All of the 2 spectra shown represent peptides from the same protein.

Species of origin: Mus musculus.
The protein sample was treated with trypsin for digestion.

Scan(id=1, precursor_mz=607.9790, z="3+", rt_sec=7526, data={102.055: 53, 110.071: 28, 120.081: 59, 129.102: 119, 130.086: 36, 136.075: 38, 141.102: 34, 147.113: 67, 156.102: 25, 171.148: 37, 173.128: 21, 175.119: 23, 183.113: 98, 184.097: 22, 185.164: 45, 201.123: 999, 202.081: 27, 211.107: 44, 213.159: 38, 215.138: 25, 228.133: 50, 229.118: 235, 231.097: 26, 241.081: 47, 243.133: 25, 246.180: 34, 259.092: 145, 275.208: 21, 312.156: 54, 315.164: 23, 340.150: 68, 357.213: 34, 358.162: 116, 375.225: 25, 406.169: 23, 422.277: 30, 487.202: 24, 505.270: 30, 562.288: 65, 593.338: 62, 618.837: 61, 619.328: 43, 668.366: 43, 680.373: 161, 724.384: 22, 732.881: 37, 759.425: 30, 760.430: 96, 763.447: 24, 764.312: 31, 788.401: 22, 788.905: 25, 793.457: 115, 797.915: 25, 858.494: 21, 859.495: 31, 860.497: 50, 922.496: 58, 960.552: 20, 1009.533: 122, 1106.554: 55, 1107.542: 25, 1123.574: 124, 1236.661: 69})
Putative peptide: DLEEVLNSELSGNFKK, secure
Peak labels:
102.055  imm. E
120.081  imm. F
129.102  y1-H2O
130.086  y1-NH3
147.113  y1
185.164  int. VL-CO
201.123  a2
202.081  int. NS
211.107  b2-H2O
213.159  int. VL
215.138  int. LE-CO
228.133  int. LN
229.118  b2
231.097  int. EE-CO
241.081  int. EE-H2O
243.133  int. LE
259.092  int. EE
275.208  y2
315.164  int. LNS
340.150  b3-H2O
358.162  b3
422.277  y3
487.202  b4
505.270  y9²⁺
562.288  y10²⁺
593.338  y5
618.837  y11²⁺
668.366  y12²⁺
680.373  y6
724.384  y13-NH3²⁺
732.881  y13²⁺
788.401  y14-H2O²⁺
788.905  y14-NH3²⁺
793.457  y7
922.496  y8
1009.533  y9
1106.554  y10-NH3
1123.574  y10
1236.661  y11

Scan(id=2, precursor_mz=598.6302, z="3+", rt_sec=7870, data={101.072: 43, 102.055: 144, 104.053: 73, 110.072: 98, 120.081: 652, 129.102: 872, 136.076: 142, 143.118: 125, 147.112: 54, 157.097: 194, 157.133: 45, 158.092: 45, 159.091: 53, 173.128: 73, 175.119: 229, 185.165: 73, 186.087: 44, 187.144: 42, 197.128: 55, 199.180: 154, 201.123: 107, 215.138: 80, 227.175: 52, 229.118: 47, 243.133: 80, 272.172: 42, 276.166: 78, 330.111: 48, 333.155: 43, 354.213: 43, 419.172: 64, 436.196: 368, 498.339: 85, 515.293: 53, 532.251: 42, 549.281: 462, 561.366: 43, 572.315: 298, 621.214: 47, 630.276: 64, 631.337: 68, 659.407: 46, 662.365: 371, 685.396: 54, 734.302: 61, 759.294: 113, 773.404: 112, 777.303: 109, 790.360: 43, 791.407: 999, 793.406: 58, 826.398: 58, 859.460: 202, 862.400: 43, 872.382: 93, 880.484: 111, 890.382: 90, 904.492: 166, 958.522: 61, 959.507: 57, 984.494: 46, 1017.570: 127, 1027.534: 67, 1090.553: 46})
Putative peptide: GVGTDEAM[Oxidation]LIEILC[Carbamidomethyl]TR, secure
Peak labels:
102.055  imm. E
104.053  imm. M
129.102  a2
157.097  b2
158.092  y1-NH3
175.119  y1
199.180  int. LI-CO
215.138  int. IE-CO
227.175  int. LI
243.133  int. IE
276.166  y2
419.172  y3-NH3
436.196  y3
532.251  y4-NH3
549.281  y4
630.276  b7
662.365  y5
759.294  b8-H2O
777.303  b8
791.407  y6
826.398  b9-CH4SO
872.382  b9-H2O
904.492  y7
1017.570  y8

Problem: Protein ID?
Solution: Annexin A13 (Anxa13, Q99JG3).

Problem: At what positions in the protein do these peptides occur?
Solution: DLEEVLNSELSGNFKK (64-79), GVGTDEAMLIEILCTR (102-117).

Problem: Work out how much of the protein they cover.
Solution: 32 of 317 residues; coverage 10%.